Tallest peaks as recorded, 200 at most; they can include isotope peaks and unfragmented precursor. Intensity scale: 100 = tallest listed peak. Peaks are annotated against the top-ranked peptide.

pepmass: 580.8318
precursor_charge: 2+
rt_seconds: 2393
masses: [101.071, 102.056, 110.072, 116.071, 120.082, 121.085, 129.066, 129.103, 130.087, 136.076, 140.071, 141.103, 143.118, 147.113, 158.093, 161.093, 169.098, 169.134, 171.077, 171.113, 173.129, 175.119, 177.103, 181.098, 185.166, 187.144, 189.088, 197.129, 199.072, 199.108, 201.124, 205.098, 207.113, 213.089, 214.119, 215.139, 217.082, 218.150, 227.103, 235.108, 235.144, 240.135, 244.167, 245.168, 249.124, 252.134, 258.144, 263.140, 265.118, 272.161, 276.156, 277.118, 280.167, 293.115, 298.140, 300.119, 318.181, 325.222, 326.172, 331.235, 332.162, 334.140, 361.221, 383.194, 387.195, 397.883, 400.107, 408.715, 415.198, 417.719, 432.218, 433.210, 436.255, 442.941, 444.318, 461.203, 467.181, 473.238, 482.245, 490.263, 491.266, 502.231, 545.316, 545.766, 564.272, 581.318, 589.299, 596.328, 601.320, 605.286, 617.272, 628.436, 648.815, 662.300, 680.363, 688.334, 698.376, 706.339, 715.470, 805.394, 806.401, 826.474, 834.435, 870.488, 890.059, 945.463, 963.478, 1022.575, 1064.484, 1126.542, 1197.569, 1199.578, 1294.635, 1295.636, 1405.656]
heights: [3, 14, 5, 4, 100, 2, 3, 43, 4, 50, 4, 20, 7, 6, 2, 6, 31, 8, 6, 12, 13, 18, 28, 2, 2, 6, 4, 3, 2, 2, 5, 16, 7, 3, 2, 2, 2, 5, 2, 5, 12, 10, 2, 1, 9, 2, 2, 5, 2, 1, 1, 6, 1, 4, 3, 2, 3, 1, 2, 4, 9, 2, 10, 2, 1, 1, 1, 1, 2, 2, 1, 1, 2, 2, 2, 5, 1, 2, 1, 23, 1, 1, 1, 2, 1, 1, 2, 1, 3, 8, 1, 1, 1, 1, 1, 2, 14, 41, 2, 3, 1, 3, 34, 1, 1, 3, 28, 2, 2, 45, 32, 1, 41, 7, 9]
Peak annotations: immonium Q at 101.071; immonium E at 102.056; y1-18 at 129.103; y1-17 at 130.087; y1 at 147.113; a2 at 161.093; b2-18 at 171.077; b2 at 189.088; y2-17 at 201.124; y2 at 218.150; b3-18 at 300.119; y3 at 331.235; y4 at 444.318; y6 at 628.436; y7 at 715.470
Interpretation: TSEQSALLLAK - 0.90
Mods: none; Elemental formula: C50H89N13O18; Error: +3.6 ppm; From protein: Uncharacterized protein (FUT82_15435, A0A0B7GUU1); Protein positions: 38-48
Likely interfering peptide: LGFEPAYEKTDESVR, charge 3, m/z 580.96; its peaks: b2 at 171.113; y1 at 175.119; b3 at 318.181; y3 at 361.221; y4 at 490.263; y5 at 605.286; y6 at 706.339; y7 at 834.435; y8 at 963.478; y9 at 1126.542; y10 at 1197.569; y11 at 1294.635

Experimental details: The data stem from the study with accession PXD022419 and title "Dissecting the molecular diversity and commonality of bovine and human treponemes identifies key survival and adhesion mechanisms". Enzyme used for proteolysis: trypsin. The mass spectrometer was Q Exactive.